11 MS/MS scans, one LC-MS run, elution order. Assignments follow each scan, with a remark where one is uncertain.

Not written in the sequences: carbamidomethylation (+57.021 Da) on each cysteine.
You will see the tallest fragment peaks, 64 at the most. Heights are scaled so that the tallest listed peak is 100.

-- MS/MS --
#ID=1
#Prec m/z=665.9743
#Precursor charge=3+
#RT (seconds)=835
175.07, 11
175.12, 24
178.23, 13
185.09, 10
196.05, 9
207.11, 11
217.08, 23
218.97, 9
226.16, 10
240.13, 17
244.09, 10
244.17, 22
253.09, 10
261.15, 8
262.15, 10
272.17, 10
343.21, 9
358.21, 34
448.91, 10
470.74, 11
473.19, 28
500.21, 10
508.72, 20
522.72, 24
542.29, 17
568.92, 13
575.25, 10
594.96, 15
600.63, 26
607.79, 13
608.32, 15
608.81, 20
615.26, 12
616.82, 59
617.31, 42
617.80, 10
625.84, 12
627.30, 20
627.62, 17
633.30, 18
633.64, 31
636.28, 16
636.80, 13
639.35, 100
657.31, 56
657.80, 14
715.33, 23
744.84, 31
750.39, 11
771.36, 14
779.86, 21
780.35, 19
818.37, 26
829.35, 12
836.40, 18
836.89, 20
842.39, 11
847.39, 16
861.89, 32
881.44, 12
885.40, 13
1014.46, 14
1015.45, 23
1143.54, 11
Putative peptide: ADHRSS[Phospho]PNVANQPPSPGGK
Reliability: leaning, 80%
Alternatives: ADHRS[Phospho]SPNVANQPPSPGGK [doubtful, 15%]
Protein: Afadin (Afdn, Q9QZQ1)
Fragment matches (best match):
261.15: y3
358.21: y4
473.19: b8++
522.72: b9++
542.29: y6
615.26: b11++
636.28: b6-H3PO4
639.35: y7
715.33: y14++
750.39: y8-NH3
836.89: y16++
847.39: b8-H3PO4
881.44: y9

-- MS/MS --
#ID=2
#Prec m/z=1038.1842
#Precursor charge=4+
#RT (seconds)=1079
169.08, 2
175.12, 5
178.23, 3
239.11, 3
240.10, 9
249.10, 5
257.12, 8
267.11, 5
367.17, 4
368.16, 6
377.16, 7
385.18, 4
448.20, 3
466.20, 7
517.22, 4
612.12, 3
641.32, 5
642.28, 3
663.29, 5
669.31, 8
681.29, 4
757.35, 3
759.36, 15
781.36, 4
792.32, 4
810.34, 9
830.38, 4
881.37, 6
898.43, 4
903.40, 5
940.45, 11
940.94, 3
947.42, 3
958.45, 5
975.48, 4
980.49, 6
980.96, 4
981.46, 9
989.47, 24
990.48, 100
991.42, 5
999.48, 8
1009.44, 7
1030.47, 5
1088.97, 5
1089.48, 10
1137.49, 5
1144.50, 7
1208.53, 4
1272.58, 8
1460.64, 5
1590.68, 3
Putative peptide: EHQASQEAQQQQQQQGLSDQDS[Phospho]PDEKERS[Phospho]PEMHR
Reliability: tentative, 50%
Alternatives: EHQASQEAQQQQQQQGLS[Phospho]DQDSPDEKERS[Phospho]PEMHR [doubtful, 30%]; EHQASQEAQQQQQQQGLS[Phospho]DQDS[Phospho]PDEKERSPEMHR [doubtful, 5%]
Protein: Transmembrane and coiled-coil domains protein 2 (Tmcc2, Q80W04)
Fragment matches (best match):
175.12: y1
239.11: a2
249.10: b2-H2O
267.11: b2
367.17: a3
377.16: b3-H2O
385.18: QQQ internal
448.20: b4-H2O
466.20: b4
663.29: b6-H2O
669.31: y5
681.29: b6
792.32: b7-H2O
810.34: b7
881.37: b8
991.42: b9-H2O
1009.44: b9
1137.49: b10
1590.68: y12
Looks chimeric with: AGEASAESTGAADGAAPEEGEAK [z=2] - y8 830.38, y10 958.45, y12 1144.50, y16 1460.64

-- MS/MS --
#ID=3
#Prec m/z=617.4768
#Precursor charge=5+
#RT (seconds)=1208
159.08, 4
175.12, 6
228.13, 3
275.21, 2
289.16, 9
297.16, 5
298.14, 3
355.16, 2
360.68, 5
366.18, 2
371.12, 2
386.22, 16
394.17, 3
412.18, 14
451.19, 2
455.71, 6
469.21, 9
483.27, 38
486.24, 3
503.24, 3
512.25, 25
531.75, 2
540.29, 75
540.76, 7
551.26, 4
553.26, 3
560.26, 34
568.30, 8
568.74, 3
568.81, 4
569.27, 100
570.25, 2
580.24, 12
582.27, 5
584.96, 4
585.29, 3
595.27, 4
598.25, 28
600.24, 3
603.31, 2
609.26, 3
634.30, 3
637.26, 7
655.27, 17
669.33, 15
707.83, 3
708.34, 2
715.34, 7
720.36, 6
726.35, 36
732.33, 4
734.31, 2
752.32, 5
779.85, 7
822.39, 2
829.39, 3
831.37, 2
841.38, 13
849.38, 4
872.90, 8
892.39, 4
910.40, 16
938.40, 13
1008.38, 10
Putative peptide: SAS[Phospho]QERSLDEGVSVEGEKEHEPHSSHR
Reliability: tentative, 45%
Alternatives: SASQERS[Phospho]LDEGVSVEGEKEHEPHSSHR [doubtful, 30%]; S[Phospho]ASQERSLDEGVSVEGEKEHEPHSSHR [doubtful, 10%]
Protein: Voltage-dependent R-type calcium channel subunit alpha-1E (Cacna1e, Q61290)
Fragment matches (best match):
159.08: b2
175.12: y1
360.68: y6++
486.24: y4
553.26: y14+++
582.27: y15+++
634.30: y17+++
715.34: y12++
720.36: y6
779.85: y13++
829.39: y14++
872.90: y15++

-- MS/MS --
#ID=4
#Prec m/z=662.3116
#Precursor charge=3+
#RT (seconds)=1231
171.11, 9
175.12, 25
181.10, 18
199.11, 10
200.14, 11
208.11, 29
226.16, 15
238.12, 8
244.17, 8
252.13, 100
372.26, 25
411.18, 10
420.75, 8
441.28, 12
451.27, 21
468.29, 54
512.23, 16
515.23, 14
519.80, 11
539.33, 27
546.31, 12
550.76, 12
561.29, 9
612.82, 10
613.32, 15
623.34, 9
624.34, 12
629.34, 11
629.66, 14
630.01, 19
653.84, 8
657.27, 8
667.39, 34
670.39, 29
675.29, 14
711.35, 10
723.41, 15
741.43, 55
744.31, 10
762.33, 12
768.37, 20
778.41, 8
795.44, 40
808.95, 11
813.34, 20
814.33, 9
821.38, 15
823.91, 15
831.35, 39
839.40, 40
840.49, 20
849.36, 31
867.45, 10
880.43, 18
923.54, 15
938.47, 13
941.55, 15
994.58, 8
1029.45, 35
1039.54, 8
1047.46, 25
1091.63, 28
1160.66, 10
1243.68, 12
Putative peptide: AAMHTYSSPTVATQS[Phospho]PKK
Reliability: confident, 99%
Formula: C82H134N23O30PS
Backbone bonds with an ion: 9 of 17
Protein: Probable ATP-dependent RNA helicase DDX20 (Ddx20, Q9JJY4)
Fragment matches:
171.11: VA internal
181.10: PT-H2O internal
199.11: PT internal
226.16: PK internal
372.26: y3
411.18: b4
420.75: y8-H3PO4++
441.28: y4-H3PO4
512.23: b5
515.23: b10-H2O++
519.80: y10-H3PO4++
670.39: y6-H3PO4
675.29: b6
741.43: y7-H3PO4
744.31: b7-H2O
762.33: b7
768.37: y6
831.35: b8-H2O
839.40: y7
840.49: y8-H3PO4
849.36: b8
938.47: y8
941.55: y9-H3PO4
1029.45: b10-H2O
1047.46: b10

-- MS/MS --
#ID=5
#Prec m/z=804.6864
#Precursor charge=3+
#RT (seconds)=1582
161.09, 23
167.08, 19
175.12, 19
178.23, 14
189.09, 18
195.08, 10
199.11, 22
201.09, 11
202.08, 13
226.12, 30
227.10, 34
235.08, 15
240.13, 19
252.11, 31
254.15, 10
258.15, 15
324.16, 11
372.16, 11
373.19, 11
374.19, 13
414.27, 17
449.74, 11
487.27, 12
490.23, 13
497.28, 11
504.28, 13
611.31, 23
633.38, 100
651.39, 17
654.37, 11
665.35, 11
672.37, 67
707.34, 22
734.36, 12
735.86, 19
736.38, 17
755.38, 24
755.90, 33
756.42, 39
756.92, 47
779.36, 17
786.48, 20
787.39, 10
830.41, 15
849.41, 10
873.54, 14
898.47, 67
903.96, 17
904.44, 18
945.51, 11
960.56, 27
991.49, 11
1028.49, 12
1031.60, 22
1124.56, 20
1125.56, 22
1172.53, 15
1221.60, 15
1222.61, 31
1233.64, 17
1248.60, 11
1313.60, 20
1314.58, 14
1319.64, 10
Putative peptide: TSNSVEKT[Phospho]PS[Phospho]PPEPEPAGTAQK
Reliability: tentative, 45%
Alternatives: TSNS[Phospho]VEKT[Phospho]PSPPEPEPAGTAQK [doubtful, 20%]; TSNS[Phospho]VEKTPS[Phospho]PPEPEPAGTAQK [doubtful, 20%]
Protein: Breast carcinoma-amplified sequence 1 homolog (Bcas1, Q80YN3)
Fragment matches (best match):
161.09: a2
189.09: b2
226.12: PAG internal
258.15: y2-NH3
324.16: PPE internal
372.16: b4-H2O
449.74: y9++
504.28: y5
611.31: y12++
654.37: y7-H2O
672.37: y7
898.47: y9
1124.56: y11
1125.56: y11 M+1
1221.60: y12

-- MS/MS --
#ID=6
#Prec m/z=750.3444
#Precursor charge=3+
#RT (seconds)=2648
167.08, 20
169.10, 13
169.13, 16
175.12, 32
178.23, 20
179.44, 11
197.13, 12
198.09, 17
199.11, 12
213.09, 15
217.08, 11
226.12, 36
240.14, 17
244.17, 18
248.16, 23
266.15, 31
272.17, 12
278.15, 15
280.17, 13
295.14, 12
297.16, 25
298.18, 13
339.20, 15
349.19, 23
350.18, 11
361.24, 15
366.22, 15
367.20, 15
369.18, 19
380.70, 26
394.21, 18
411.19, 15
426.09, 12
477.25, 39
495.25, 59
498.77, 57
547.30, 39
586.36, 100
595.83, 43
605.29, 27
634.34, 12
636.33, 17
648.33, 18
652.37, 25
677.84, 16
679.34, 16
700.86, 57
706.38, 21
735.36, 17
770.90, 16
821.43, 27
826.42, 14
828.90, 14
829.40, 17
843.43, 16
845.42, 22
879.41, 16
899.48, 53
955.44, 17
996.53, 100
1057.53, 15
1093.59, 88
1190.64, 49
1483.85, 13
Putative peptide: GAS[Phospho]PVTPSTT[Phospho]PPPPTDPQLTK
Reliability: tentative, 45%
Alternatives: GAS[Phospho]PVTPS[Phospho]TTPPPPTDPQLTK [doubtful, 20%]; GAS[Phospho]PVTPST[Phospho]TPPPPTDPQLTK [doubtful, 20%]
Protein: Centrosomal protein of 170 kDa protein B (Cep170b, Q80U49)
Fragment matches (best match):
169.13: PV-CO internal
197.13: PV internal
198.09: b3-H3PO4
199.11: TP internal
213.09: DP internal
217.08: TD internal
226.12: PQ internal
248.16: y2
280.17: PVT-H2O internal
295.14: b4-H3PO4
298.18: PVT internal
361.24: y3
394.21: b5-H3PO4
411.19: PPTD internal
495.25: b6-H3PO4
498.77: y9++
547.30: y10++
586.36: y5
595.83: y11++
605.29: PPPPTD internal
679.34: b8-H3PO4
828.90: y15++
829.40: y15++ M+1
899.48: y8
996.53: y9
1093.59: y10
1190.64: y11

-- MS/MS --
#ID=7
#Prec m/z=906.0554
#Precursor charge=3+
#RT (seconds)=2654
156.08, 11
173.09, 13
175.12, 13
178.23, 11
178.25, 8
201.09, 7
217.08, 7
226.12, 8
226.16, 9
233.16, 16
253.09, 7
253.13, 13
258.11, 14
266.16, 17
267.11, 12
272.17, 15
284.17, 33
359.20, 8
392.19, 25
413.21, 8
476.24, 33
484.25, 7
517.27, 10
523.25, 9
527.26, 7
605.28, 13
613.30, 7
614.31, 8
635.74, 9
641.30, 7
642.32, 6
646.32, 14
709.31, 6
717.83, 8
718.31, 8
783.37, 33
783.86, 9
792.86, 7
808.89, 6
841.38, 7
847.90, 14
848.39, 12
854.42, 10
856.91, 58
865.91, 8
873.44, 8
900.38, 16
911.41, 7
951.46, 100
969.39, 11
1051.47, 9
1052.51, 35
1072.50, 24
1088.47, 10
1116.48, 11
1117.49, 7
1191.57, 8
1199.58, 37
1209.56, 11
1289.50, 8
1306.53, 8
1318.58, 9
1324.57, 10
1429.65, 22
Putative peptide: NSS[Phospho]PRS[Phospho]PTNSSEIFTPAHEENVR
Reliability: doubtful, 15%
Alternatives: NSSPRS[Phospho]PTNS[Phospho]SEIFTPAHEENVR [doubtful, 10%]; NSS[Phospho]PRSPTNS[Phospho]SEIFTPAHEENVR [doubtful, 10%]; NSSPRS[Phospho]PTNSS[Phospho]EIFTPAHEENVR [doubtful, 10%]
Fragment matches (best match):
175.12: y1
217.08: SE internal
267.11: HE internal
392.19: y6++
476.24: y8++
517.27: y4
646.32: y5
783.37: y6
854.42: y7
856.91: y15-NH3++
900.38: prec-NH3+++
951.46: y8
1052.51: y9
1117.49: y19-NH3++
1199.58: y10
1306.53: b12-H3PO4

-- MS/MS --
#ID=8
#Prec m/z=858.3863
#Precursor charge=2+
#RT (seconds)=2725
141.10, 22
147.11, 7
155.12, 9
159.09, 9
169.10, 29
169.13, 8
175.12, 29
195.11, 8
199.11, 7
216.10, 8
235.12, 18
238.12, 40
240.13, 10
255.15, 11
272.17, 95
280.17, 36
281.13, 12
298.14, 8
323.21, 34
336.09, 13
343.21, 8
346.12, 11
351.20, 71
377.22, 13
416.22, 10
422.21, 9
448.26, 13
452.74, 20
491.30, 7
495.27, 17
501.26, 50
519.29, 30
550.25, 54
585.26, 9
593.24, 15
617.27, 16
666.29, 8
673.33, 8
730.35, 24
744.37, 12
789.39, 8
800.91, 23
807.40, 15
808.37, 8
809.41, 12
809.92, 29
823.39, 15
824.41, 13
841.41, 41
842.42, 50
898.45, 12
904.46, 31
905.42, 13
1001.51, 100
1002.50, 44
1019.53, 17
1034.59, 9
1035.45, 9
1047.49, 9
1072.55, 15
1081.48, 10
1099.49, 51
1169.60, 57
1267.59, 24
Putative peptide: APS[Phospho]LPAPPPSGAPGS[Phospho]PR
Reliability: confident, 99%
Formula: C69H112N20O27P2
Backbone bonds with an ion: 7 of 16
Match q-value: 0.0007
Protein: Ankyrin repeat domain 34A (Ankrd34a, B2RW11)
Fragment matches:
141.10: a2
169.10: b2
175.12: y1
195.11: PP internal
216.10: SGA internal
238.12: b3-H3PO4
255.15: y2-NH3
272.17: y2
336.09: b3
351.20: b4-H3PO4
448.26: b5-H3PO4
452.74: y10-H3PO4++
495.27: y5-H3PO4
501.26: y11-H3PO4++
519.29: b6-H3PO4
550.25: y11++
593.24: y5
617.27: b6
807.40: y9-H3PO4
904.46: y10-H3PO4
1001.51: y11-H3PO4
1072.55: y12-H3PO4
1081.48: y11-H2O
1099.49: y11
1169.60: y13-H3PO4
1267.59: y13

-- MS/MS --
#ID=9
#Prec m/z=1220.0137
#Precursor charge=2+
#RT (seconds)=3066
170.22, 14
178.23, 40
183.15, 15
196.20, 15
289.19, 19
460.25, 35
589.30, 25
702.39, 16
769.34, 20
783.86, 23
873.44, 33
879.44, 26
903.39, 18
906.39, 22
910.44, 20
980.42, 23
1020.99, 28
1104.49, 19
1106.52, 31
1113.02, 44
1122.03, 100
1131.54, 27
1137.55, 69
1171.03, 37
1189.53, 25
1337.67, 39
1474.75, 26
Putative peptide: S[Phospho]DVSDIS[Phospho]THTVTYGNIEGNAAK
Reliability: tentative, 45%
Alternatives: SDVS[Phospho]DIS[Phospho]THTVTYGNIEGNAAK [doubtful, 20%]; S[Phospho]DVS[Phospho]DISTHTVTYGNIEGNAAK [doubtful, 10%]; S[Phospho]DVSDIST[Phospho]HTVTYGNIEGNAAK [doubtful, 10%]
Protein: Glutamate receptor ionotropic, NMDA 2B (Grin2b, Q01097)
Fragment matches (best match):
289.19: y3
460.25: y5
589.30: y6
702.39: y7
873.44: y9
879.44: y17-H3PO4++
1137.55: y11
1171.03: prec-H3PO4++
1337.67: y13
1474.75: y14

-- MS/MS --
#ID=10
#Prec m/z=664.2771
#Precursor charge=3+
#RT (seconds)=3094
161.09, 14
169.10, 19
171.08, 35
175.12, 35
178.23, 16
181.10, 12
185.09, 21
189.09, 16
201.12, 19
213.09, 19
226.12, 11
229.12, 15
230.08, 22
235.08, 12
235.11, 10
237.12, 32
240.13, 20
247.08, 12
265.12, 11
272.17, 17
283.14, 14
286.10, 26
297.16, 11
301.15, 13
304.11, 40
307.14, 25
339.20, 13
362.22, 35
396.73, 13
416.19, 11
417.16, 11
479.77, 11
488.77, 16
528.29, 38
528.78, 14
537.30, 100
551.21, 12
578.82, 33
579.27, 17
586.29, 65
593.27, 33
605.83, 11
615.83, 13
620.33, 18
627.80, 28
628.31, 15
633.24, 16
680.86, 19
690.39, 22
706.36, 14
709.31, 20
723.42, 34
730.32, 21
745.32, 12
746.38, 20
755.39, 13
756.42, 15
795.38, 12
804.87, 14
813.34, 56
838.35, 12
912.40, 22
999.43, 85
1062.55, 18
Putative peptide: STDMGFT[Phospho]PPSS[Phospho]PPTRPR
Reliability: fairly confident, 90%
Alternatives: STDMGFT[Phospho]PPS[Phospho]SPPTRPR [doubtful, 5%]
Formula: C78H125N23O32P2S
Backbone bonds with an ion: 6 of 16
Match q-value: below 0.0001
Protein: Kinesin-like protein KIF21B (Kif21b, Q9QXL1)
Fragment matches (best match):
161.09: a2
171.08: b2-H2O
175.12: y1
189.09: b2
272.17: y2
286.10: b3-H2O
304.11: b3
362.22: y6++
396.73: y7-H3PO4++
488.77: y9-H3PO4++
537.30: y10-H3PO4++
586.29: y10++
627.80: y11-H3PO4++
723.42: y6

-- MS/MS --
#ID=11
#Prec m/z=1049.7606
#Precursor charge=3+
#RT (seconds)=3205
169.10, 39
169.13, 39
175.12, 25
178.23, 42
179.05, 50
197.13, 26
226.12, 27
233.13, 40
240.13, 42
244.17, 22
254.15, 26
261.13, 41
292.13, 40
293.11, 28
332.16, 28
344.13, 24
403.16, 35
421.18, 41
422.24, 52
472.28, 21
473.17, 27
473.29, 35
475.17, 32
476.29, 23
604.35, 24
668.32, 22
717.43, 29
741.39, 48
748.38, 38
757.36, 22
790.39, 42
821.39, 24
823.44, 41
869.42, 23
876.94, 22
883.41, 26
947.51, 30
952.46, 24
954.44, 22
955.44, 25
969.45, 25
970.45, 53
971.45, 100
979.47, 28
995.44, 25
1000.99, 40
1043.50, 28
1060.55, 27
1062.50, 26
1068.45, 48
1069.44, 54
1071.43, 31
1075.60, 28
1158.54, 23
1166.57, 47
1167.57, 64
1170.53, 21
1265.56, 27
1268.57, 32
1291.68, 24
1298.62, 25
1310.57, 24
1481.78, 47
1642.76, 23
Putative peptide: M[Oxidation]LAESDDSGDEES[Phospho]VS[Phospho]QTDKTELQSTLR
Reliability: doubtful, 20%
Alternatives: M[Oxidation]LAES[Phospho]DDSGDEESVS[Phospho]QTDKTELQSTLR [doubtful, 15%]; M[Oxidation]LAES[Phospho]DDSGDEES[Phospho]VSQTDKTELQSTLR [doubtful, 15%]; M[Oxidation]LAESDDS[Phospho]GDEESVS[Phospho]QTDKTELQSTLR [doubtful, 15%]
Fragment matches (best match):
175.12: y1
197.13: b2-CH4SO
233.13: a2
261.13: b2
332.16: b3
476.29: y4
604.35: y5
717.43: y6
947.51: y8
1075.60: y9
1291.68: y11

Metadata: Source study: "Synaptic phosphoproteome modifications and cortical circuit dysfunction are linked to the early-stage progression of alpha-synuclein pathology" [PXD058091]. The sample originates from Mus musculus. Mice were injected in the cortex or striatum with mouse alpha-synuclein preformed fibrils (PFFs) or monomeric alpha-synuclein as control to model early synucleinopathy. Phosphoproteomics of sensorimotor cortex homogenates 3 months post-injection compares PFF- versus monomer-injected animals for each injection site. The sample: strain: C57; material: sensorimotor cortex homogenate; treatment: monomeric alpha-synuclein (control); time: 3 months post-injection; extract: phosphopeptide enrichment (PolyMAC). The proteins had been digested by trypsin. The instrument in this experiment was Orbitrap Fusion Lumos; ions were fragmented by HCD.